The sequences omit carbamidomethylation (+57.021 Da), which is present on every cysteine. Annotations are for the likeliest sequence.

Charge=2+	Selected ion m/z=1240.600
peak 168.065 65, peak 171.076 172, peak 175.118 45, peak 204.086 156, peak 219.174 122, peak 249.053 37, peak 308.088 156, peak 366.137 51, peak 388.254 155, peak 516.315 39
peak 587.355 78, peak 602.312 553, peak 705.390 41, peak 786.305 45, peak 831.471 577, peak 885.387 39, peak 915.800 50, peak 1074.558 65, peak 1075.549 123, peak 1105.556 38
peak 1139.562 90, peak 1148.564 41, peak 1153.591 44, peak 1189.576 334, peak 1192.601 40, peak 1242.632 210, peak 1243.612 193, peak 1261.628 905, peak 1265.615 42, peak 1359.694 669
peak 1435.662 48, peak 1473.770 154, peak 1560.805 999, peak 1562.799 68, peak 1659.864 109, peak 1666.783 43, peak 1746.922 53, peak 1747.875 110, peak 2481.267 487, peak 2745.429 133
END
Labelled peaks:
m/z 388.254: y4
m/z 516.315: y5
m/z 587.355: y6
m/z 831.471: y8
m/z 1075.549: y10
m/z 1261.628: y12
m/z 1473.770: y14
m/z 1560.805: y15
m/z 1659.864: y16
m/z 1746.922: y17
m/z 1243.612: y12-H2O
Best hit: VSNGAGTM[Oxidation]SVSLVADEN[Deamidated]PFAQGALK (75%); none of these (25%)

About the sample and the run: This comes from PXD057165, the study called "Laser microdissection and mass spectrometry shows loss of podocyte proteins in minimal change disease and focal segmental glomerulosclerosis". Species of origin: Homo sapiens. Experimental condition: material: kidney glomeruli (laser-microdissected, FFPE biopsy); clinical group: primary focal segmental glomerulosclerosis. Protein digestion was performed with trypsin. The measurements were made on Q Exactive.